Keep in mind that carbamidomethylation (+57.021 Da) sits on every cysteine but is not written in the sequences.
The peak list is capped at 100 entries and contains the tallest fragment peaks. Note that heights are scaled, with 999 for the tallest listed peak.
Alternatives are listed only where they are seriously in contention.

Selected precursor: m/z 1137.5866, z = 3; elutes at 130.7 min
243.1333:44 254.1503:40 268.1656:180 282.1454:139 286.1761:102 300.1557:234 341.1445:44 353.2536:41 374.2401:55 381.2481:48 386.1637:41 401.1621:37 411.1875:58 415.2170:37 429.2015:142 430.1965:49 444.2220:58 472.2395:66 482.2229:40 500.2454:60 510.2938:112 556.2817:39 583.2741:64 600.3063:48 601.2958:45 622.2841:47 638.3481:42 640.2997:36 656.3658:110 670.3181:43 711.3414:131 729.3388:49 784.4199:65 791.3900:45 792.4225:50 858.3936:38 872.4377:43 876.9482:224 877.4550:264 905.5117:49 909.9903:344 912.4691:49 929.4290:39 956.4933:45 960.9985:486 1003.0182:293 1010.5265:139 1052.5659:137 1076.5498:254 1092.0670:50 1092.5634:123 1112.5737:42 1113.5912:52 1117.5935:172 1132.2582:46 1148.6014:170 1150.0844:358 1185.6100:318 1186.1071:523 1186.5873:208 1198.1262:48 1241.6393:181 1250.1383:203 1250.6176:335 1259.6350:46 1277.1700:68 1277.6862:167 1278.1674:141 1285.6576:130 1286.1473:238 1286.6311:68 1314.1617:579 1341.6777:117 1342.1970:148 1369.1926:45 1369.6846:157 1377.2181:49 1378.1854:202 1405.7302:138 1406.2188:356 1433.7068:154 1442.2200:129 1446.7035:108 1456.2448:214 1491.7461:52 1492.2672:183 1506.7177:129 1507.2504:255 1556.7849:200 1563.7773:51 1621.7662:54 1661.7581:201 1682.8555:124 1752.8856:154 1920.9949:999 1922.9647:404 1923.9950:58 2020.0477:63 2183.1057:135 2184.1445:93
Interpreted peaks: 374.2401 [y4], 792.4225 [y8], 905.5117 [y9 +L], 1752.8856 [y16], 876.9482 [y16²⁺], 912.4691 [y17²⁺ +A], 1920.9949 [y18 +P], 960.9985 [y18²⁺], 2020.0477 [y19 +V], 1010.5265 [y19²⁺], 2183.1057 [y20 +Y], 1092.0670 [y20²⁺], 1148.6014 [y21²⁺ +I], 1198.1262 [y22²⁺ +V], 1241.6393 [y23²⁺ +S], 1277.1700 [y24²⁺ +A], 1341.6777 [y25²⁺ +E], 1377.2181 [y26²⁺ +A], 1405.7302 [y27²⁺ +G], 1456.2448 [y28²⁺ +T], 1491.7461 [y29²⁺ +A], 300.1557 [b3 +EAV], 429.2015 [b4 +E], 729.3388 [b8], 858.3936 [b9 +E], 929.4290 [b10 +A], 282.1454 [b3-H2O], 411.1875 [b4-H2O], 482.2229 [b5-H2O], 583.2741 [b6-H2O], 640.2997 [b7-H2O], 711.3414 [b8-H2O], 268.1656 [internal-VPA], 877.4550 [y16²⁺+i], 1092.5634 [y20²⁺+i]
Interpretation: EAVEATGAEASVIYVPAPFCKDSILEAAFGGIK
Chance of being right: 0.90
PTMs: only the fixed ones
Molecular formula: C154H240N36O49S
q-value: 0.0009
Taxon: Pseudomonas aeruginosa
Residues whose order the peaks leave open: E1-V3, P18-I24, E26-F29, G30-K33

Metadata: Species of origin: Pseudomonas aeruginosa PAO1. Proteolysis was carried out with trypsin. Instrument used: Q Exactive.